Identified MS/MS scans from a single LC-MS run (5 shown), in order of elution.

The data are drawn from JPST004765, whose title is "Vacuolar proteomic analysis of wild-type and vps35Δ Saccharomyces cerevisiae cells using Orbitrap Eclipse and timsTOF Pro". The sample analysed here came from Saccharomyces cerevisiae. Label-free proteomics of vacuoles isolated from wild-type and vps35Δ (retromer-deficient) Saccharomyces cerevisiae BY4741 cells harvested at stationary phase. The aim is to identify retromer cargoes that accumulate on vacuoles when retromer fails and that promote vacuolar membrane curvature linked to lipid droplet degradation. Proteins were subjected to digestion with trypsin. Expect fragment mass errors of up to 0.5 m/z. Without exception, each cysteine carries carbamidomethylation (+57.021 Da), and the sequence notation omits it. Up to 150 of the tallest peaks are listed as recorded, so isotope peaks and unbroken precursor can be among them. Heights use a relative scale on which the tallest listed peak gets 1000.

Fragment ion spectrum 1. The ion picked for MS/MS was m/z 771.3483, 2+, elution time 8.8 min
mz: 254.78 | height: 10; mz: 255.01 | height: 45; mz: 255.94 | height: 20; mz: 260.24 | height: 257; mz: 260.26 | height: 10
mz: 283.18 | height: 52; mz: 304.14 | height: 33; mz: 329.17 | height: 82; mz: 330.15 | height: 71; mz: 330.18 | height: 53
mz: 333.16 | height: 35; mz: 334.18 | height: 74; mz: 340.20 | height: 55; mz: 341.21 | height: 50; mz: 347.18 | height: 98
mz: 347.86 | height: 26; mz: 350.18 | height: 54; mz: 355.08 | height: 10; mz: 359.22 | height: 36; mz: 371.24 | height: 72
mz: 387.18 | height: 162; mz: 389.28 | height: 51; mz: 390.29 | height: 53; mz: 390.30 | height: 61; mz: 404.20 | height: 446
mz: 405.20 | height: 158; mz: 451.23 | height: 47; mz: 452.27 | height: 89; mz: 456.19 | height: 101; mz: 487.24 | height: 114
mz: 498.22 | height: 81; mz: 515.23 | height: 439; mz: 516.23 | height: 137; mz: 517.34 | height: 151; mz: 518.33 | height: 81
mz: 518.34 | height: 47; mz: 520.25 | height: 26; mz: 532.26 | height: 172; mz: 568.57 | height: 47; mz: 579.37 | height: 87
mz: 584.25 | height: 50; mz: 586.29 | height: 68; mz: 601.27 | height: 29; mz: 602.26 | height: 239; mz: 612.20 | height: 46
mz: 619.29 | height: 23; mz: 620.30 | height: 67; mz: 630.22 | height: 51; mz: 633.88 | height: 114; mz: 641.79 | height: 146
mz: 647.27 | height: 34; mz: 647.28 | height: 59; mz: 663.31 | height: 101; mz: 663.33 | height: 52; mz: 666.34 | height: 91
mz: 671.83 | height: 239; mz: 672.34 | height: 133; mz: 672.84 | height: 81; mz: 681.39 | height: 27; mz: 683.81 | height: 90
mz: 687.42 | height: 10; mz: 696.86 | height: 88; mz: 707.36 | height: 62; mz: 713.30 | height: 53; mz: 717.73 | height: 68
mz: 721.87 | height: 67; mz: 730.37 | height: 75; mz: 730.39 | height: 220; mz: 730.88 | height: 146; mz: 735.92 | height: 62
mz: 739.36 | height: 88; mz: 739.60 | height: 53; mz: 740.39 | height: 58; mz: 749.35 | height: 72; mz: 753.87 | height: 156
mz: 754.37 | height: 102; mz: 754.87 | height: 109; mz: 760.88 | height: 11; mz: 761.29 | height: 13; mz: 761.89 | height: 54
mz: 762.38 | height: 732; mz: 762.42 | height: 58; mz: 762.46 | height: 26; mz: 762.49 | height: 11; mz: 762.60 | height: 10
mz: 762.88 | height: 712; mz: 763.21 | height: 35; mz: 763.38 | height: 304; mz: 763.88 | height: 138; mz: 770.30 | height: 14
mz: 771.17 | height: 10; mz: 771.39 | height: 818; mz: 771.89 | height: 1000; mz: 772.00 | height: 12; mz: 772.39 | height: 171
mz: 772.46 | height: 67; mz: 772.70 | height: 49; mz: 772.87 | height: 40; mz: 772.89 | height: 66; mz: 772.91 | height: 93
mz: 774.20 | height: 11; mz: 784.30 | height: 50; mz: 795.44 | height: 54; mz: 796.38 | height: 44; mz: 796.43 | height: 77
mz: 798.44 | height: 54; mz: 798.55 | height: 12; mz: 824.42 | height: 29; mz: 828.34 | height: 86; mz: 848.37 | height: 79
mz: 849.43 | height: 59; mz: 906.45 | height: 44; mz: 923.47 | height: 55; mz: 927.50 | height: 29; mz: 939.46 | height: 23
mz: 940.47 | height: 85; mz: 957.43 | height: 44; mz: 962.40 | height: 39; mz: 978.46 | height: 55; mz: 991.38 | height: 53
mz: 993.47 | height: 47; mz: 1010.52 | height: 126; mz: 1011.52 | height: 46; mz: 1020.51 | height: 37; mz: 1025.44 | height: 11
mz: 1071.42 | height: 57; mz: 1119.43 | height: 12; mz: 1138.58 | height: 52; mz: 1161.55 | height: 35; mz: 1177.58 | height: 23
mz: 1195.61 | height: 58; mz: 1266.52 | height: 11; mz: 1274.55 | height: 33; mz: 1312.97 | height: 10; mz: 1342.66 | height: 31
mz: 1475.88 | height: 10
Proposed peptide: QAM[+15.9949]GQSQDYQELK
P(correct): 99%
Molecular formula: C63H100N18O25S
Share of listed intensity explained: 32%
Fragment matches: y2 260.24, y3 389.28, y4 517.34, y6 795.44, y7 923.47, y8 1010.52, y9 1138.58, y10 1195.61, y11 1342.66, y11^2 671.83, y12^2 707.36, b3 347.18, b4 404.20, b5 532.26, b6 619.29, b9 1025.44, y3-H2O 371.24, y7-NH3 906.45, y8-NH3 993.47, y10-H2O 1177.58, b3-H2O 329.17, b4-NH3 387.18, b5-NH3 515.23, b6-H2O 601.27, b6-NH3 602.26, b7-NH3 730.37, prec-H2O^2 762.38, b4+i 405.20, b5-NH3+i 516.23, y8+i 1011.52

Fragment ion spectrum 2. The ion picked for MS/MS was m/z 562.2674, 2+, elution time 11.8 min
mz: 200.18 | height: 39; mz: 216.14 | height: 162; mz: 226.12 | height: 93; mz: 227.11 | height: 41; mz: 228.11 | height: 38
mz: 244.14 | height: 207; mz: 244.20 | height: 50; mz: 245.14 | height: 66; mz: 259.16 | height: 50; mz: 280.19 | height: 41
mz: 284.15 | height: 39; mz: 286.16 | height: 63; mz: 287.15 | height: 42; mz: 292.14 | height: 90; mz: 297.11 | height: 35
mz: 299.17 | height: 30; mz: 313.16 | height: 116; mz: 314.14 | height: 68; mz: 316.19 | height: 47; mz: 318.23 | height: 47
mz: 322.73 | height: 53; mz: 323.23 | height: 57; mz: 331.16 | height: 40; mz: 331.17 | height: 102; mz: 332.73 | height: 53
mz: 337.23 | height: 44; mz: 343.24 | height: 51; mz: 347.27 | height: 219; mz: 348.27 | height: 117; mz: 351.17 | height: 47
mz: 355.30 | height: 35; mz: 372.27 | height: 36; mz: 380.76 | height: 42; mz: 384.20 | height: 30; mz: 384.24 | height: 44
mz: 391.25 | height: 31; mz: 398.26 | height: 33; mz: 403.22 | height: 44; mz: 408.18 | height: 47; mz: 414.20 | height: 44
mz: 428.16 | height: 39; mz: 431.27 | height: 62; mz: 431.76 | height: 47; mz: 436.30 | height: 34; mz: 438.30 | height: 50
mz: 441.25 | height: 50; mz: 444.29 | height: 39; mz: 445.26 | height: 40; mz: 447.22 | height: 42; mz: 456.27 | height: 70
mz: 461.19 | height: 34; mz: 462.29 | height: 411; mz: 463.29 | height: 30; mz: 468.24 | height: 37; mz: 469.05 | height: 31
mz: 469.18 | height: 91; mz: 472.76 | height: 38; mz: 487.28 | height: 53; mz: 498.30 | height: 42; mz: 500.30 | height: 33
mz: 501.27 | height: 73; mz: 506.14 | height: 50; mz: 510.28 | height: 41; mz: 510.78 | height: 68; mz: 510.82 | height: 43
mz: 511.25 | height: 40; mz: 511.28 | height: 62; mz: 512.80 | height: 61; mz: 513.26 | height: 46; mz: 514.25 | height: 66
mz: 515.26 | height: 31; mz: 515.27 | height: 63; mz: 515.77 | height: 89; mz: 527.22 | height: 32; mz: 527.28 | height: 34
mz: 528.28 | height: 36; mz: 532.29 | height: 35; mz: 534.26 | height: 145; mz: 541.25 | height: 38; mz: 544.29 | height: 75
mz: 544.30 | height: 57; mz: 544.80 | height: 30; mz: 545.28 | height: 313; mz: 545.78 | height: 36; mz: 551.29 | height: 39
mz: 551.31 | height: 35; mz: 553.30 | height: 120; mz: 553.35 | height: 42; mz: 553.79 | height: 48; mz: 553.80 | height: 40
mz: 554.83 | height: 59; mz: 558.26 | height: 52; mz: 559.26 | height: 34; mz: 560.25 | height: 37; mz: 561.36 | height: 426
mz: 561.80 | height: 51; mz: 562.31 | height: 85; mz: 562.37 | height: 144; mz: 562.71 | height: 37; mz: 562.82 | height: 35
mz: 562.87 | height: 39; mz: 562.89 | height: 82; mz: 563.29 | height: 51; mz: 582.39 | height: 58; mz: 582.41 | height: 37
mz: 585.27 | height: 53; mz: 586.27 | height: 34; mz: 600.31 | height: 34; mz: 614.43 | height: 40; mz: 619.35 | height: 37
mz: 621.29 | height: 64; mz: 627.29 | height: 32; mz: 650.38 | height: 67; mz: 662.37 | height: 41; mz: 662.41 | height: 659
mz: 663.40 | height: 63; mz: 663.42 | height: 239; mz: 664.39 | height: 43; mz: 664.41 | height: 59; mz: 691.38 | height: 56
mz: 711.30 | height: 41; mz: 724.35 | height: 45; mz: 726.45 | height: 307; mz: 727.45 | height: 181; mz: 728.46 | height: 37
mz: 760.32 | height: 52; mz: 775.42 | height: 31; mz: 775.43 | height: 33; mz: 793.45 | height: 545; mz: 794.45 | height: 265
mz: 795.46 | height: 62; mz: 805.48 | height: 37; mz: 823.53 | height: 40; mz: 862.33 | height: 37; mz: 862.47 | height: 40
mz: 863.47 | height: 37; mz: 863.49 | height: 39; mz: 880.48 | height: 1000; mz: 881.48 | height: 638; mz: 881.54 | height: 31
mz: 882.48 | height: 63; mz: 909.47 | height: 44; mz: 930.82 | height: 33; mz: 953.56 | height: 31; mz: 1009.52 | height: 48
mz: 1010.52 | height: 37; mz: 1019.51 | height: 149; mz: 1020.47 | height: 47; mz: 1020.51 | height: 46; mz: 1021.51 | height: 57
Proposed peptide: NESMTVDSLK
P(correct): 99%
Molecular formula: C45H78N12O19S
Share of listed intensity explained: 41%
Fragment matches: y3 347.27, y4 462.29, y6 662.41, y7 793.45, y8 880.48, y9 1009.52, b2 244.14, b3 331.17, y7-H2O 775.43, y8-H2O 862.47, b2-H2O 226.12, b3-H2O 313.16, b5-H2O 545.28, b7-NH3 760.32, a2 216.14, prec-H2O^2 553.30, y4+i 463.29, y6+i 663.40, y7+i 794.45, y8+i 881.48, y9+i 1010.52

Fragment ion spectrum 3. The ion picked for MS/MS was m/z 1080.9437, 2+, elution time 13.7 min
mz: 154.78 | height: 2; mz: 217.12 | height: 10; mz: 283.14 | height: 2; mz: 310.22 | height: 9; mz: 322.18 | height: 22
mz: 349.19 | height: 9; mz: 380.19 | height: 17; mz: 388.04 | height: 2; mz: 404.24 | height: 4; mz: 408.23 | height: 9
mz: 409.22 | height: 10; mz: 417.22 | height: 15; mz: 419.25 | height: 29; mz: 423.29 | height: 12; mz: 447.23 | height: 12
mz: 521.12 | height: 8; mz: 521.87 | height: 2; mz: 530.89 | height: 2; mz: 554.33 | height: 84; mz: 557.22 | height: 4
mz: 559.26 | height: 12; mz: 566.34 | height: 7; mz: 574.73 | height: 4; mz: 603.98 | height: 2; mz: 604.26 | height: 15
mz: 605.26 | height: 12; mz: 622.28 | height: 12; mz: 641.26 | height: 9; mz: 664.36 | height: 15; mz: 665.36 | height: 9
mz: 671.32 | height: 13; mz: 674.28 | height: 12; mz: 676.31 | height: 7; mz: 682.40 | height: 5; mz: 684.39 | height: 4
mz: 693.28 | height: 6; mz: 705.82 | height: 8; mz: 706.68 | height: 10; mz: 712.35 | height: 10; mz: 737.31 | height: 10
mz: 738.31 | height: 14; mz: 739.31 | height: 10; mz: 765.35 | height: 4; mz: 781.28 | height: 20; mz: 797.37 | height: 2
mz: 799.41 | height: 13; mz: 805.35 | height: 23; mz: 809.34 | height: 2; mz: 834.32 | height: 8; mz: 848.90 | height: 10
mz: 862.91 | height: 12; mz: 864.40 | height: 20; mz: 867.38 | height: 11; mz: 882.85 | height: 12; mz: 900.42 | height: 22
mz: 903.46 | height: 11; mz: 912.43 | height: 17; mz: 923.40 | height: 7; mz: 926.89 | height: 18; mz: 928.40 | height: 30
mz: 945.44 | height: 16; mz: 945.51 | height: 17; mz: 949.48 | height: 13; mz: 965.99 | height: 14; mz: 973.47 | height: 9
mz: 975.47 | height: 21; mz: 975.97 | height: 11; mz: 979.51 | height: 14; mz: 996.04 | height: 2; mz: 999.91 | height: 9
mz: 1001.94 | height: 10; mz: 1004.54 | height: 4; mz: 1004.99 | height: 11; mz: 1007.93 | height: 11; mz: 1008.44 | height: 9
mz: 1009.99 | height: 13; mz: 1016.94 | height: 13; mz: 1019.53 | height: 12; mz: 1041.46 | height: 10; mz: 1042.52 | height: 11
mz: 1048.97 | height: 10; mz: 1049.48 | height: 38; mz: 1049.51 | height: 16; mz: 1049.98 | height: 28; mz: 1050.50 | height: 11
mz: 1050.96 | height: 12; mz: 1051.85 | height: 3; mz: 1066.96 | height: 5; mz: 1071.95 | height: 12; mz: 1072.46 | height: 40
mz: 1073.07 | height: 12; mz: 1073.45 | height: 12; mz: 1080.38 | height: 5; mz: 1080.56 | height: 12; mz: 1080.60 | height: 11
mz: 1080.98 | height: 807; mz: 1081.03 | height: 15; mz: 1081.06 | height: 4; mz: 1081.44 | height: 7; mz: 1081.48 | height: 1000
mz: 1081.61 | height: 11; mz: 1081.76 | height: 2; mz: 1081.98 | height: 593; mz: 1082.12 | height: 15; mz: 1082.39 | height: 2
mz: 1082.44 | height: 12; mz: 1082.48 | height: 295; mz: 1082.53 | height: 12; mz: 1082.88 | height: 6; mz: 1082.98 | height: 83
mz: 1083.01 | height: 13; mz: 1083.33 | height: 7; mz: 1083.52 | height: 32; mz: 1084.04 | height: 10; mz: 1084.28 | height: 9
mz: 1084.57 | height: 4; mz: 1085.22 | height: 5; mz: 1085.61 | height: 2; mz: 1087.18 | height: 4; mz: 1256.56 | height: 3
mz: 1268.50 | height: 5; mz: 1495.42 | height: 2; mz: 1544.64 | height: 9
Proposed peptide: GTDYNADDLM[+15.9949]HDDQPFYK
P(correct): 99%
Molecular formula: C93H129N23O35S
Share of listed intensity explained: 7%
Fragment matches: y2 310.22, y4 554.33, y5 682.40, y6 797.37, y7 912.43, y8 1049.48, y14^2 862.91, y16^2 1001.94, b6 622.28, b7 737.31, y5-H2O 664.36, b4-H2O 419.25, b6-H2O 604.26, b8-H2O 834.32, a4 409.22, prec-H2O^2 1071.95, y5-H2O+i 665.36

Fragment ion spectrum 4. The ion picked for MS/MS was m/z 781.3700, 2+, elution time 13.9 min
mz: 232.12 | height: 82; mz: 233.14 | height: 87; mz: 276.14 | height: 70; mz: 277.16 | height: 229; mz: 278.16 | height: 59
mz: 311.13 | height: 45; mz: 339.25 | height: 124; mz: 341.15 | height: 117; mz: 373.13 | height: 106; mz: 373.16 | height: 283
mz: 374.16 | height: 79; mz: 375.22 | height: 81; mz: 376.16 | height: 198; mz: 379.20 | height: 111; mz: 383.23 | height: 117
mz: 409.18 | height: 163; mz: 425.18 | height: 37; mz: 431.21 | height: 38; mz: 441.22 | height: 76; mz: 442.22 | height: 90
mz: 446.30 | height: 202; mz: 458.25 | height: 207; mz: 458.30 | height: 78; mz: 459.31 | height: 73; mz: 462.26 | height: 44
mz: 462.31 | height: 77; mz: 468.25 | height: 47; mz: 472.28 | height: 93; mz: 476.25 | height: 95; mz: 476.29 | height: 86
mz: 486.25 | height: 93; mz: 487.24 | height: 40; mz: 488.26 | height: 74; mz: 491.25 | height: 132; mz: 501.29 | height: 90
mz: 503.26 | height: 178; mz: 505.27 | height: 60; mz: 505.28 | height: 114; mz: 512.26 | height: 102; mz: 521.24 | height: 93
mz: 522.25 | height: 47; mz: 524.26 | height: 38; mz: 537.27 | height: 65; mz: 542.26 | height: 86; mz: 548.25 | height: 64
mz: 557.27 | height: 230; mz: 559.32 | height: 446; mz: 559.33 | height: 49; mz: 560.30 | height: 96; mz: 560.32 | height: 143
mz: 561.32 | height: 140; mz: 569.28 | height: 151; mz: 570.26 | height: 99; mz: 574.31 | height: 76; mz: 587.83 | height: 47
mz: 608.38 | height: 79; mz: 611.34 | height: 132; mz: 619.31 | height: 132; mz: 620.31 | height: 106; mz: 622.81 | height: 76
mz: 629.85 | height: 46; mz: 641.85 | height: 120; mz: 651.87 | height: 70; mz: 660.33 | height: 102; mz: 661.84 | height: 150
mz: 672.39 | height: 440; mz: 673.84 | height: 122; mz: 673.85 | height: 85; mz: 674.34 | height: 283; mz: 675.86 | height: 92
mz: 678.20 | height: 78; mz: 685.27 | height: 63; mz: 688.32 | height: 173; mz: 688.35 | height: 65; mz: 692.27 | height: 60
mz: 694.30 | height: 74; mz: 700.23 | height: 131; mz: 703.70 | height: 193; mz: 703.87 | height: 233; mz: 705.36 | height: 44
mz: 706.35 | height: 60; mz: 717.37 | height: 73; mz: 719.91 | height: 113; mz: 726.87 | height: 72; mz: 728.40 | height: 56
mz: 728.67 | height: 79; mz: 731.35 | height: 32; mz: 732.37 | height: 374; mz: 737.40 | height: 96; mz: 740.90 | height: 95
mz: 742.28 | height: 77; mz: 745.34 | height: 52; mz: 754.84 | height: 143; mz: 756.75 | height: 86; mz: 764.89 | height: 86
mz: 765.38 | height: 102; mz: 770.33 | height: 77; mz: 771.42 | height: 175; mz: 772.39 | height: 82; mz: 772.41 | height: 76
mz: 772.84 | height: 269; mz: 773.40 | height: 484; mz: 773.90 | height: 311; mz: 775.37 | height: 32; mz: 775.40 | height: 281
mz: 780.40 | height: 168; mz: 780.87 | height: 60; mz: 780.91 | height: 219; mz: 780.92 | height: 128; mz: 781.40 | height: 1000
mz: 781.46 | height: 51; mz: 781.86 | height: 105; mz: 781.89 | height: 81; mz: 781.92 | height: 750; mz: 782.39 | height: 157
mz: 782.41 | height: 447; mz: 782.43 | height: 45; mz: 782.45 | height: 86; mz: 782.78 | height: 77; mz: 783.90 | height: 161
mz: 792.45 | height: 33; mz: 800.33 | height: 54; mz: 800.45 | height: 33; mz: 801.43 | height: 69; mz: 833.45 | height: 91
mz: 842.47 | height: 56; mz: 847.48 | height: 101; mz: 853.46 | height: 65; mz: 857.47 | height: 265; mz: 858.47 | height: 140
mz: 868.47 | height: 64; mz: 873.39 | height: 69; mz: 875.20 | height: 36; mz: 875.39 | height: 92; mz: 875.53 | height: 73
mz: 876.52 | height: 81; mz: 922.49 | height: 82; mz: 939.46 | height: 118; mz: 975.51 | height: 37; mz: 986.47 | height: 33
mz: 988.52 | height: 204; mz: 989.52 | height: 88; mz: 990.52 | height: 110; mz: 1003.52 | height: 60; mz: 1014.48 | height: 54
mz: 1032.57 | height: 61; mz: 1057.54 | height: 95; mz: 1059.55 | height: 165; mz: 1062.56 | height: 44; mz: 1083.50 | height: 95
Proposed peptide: QM[+15.9949]NLAMGQLPEDAK
P(correct): 99%
Molecular formula: C64H108N18O23S2
Share of listed intensity explained: 19%
Fragment matches: y4 462.31, y5 559.32, y6 672.39, y7 800.45, y8 857.47, y9 988.52, y10 1059.55, b2 276.14, b4 503.26, b5 574.31, b6 705.36, b9 1003.52, y5-NH3 542.26, b3-NH3 373.16, b4-NH3 486.25, b5-NH3 557.27, b6-NH3 688.32, b7-NH3 745.34, b8-NH3 873.39, b9-NH3 986.47, b10-NH3 1083.50, a9 975.51, b3-NH3+i 374.16, b4-NH3+i 487.24, y8+i 858.47, y9+i 989.52

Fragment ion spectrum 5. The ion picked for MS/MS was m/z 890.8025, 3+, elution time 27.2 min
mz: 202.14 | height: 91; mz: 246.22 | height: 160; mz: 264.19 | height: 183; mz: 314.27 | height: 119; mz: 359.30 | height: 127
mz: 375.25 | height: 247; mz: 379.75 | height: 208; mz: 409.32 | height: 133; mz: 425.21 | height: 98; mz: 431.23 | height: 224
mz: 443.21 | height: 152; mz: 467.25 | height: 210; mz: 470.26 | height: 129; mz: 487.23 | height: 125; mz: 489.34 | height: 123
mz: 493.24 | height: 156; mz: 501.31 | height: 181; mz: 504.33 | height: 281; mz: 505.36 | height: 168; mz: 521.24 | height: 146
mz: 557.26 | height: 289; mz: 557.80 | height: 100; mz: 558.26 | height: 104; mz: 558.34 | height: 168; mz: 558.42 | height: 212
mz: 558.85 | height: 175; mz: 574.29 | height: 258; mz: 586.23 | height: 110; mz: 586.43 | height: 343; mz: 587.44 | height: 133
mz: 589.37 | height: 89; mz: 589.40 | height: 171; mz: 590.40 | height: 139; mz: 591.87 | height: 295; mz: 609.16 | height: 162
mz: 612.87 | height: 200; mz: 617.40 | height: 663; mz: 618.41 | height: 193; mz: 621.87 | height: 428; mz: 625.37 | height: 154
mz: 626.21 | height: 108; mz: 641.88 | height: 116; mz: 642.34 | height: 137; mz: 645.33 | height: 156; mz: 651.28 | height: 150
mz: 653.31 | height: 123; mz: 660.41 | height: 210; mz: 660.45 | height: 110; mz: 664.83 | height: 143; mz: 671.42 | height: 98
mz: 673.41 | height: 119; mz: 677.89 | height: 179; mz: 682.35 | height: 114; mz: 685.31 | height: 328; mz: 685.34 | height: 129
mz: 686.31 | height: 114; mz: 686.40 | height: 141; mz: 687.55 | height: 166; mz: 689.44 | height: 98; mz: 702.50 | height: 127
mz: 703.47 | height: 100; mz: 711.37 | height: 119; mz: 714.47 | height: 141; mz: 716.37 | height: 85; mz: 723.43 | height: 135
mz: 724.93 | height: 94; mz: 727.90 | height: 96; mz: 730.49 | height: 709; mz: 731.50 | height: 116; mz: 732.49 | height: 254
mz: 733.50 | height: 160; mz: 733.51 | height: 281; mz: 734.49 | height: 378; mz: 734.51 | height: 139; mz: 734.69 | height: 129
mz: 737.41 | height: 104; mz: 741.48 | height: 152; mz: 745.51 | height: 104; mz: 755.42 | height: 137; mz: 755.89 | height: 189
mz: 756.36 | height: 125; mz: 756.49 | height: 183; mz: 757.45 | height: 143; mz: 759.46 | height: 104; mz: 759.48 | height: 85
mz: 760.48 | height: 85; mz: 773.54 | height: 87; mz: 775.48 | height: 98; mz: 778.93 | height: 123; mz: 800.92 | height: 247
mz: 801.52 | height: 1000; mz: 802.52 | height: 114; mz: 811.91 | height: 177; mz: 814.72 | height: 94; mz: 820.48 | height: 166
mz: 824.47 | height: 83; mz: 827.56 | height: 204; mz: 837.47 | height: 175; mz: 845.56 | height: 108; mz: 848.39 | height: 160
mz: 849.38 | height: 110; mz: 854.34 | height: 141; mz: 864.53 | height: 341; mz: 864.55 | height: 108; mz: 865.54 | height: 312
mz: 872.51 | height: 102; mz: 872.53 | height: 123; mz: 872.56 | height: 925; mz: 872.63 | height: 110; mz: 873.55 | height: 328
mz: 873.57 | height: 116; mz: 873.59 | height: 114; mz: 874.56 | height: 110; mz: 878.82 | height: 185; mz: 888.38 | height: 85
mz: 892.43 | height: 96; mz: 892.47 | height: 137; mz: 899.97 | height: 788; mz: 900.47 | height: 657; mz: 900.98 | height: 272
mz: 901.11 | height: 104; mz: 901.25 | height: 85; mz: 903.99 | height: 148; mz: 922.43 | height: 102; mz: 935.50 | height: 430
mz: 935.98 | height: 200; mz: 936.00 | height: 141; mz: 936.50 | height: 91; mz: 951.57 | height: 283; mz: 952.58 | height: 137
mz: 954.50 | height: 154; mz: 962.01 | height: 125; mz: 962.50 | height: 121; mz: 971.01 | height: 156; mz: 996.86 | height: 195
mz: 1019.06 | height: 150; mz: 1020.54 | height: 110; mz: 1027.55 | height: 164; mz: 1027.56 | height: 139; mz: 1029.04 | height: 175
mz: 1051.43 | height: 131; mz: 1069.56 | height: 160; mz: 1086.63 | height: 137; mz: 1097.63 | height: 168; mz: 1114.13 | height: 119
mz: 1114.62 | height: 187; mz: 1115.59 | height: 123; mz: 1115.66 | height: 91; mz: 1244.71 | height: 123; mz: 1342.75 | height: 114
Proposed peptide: LVQYLLAAPTEDGGQYSMFLNLVK
P(correct): 99%
Molecular formula: C123H192N28O36S
Share of listed intensity explained: 31%
Fragment matches: y2 246.22, y3 359.30, y5 586.43, y6 733.51, y7 864.53, y8 951.57, y9 1114.62, y10^2 621.87, y14^2 800.92, y16^2 899.97, y17^2 935.50, y18^2 971.01, y19^2 1027.55, b4 504.33, b5 617.40, b6 730.49, b7 801.52, b8 872.56, b15^2 778.93, b17^2 903.99, y9-NH3 1097.63, y5+i 587.44, b5+i 618.41, b6+i 731.50, b7+i 802.52, y9+i 1115.59